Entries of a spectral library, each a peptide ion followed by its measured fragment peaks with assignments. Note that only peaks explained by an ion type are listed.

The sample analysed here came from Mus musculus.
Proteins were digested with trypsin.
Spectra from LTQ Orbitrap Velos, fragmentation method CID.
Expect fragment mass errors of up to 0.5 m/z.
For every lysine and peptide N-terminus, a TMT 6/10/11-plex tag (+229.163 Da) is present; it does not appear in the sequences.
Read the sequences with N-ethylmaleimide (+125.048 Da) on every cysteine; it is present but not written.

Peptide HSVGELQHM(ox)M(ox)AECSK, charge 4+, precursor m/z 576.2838
346.26 [10] = y3^2
367.25 [3] = b1
376.25 [21] = y1
377.35 [4] = y1 13C
454.21 [2] = b2
463.30 [26] = y2
464.35 [7] = y2 13C
471.33 [28] = b10^3
495.10 [32] = b11^3
538.14 [100] = b12^3
553.34 [5] = b3
559.35 [10] = b8^2
614.24 [33] = b13^3
691.32 [44] = y3
692.33 [12] = y3 13C
706.42 [10] = b10^2
739.41 [3] = b5
742.24 [25] = b11^2
806.57 [44] = b12^2
820.44 [5] = y4
875.65 [16] = y12^2
P(correct): 99%

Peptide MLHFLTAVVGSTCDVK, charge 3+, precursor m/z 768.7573
376.25 [27] = y1
475.28 [10] = y2
522.61 [36] = b7^2
590.44 [9] = y3
611.37 [6] = b3
621.66 [79] = b9^2
650.10 [58] = b10^2
693.44 [16] = b11^2
818.36 [40] = y4
819.40 [15] = y4 13C
858.11 [10] = b13^2
915.75 [30] = b14^2 or y14^2
919.42 [12] = y5
954.55 [7] = b6-H2O
965.31 [100] = b15^2
1006.44 [21] = y6
1063.43 [44] = y7
1064.48 [28] = y7 13C
1162.51 [18] = y8
1163.53 [7] = y8 13C
P(correct): 99%

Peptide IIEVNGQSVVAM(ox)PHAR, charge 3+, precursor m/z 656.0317
315.23 [8] = a1
343.25 [19] = b1
456.37 [13] = b2
457.34 [5] = b2 13C
585.39 [61] = b3 or b9^2
641.75 [81] = y12^2
650.32 [31] = prec-H2O^3
691.56 [71] = y13^2
698.43 [16] = y6
755.79 [19] = y14^2
812.73 [100] = y15^2
855.57 [7] = b6
896.69 [30] = b15^2
P(correct): 85%

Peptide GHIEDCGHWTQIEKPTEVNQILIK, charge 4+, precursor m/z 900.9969
376.40 [14] = y1
489.34 [14] = y2
602.46 [54] = y3
603.35 [9] = y3 13C
695.37 [13] = b9^2
715.58 [12] = y4
716.57 [7] = y4 13C
740.30 [27] = b14^3
781.47 [19] = b5
810.00 [25] = b11^2
866.53 [10] = b12^2
871.27 [15] = y11^2
882.37 [14] = b18^3
920.51 [26] = b19^3
930.79 [13] = b13^2
935.98 [21] = y12^2
963.01 [69] = b20^3
991.45 [5] = b6-H2O
992.06 [13] = y13^2
1000.78 [100] = b21^3
1038.50 [52] = b22^3 or a7
1056.68 [9] = y7
1057.65 [7] = y7 13C
1066.50 [7] = b7
1106.53 [8] = y15^2
1109.76 [23] = b14^2
1199.92 [11] = y16^2 or b16-H2O^2
1273.33 [4] = b17^2
1322.92 [11] = b18^2
1379.90 [10] = b19^2
1383.76 [10] = y10
P(correct): 99%